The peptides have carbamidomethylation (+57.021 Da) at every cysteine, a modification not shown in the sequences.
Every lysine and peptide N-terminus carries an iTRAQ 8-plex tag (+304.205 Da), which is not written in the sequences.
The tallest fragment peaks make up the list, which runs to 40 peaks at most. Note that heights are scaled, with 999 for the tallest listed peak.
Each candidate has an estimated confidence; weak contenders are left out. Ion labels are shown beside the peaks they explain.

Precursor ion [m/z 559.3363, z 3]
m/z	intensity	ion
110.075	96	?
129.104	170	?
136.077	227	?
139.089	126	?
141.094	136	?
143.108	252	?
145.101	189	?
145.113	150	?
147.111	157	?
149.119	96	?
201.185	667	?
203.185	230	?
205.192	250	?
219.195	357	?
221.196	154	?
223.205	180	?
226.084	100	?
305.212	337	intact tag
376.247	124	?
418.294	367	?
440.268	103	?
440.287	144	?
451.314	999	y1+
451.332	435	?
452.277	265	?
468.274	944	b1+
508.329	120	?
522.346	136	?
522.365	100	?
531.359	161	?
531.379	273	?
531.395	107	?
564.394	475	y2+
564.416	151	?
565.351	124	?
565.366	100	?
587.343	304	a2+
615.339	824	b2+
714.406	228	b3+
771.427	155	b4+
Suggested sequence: YFVGNQVLK
Conf.: confident
Bond coverage: 6 of 8
Measured neutral mass: 1674.987 Da
Order not fixed by the main ion series: N5-V7

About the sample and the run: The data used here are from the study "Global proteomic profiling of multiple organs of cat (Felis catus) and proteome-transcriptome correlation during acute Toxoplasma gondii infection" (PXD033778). The sample was taken from Felis catus. Digestion was done with trypsin. Run on TripleTOF 5600.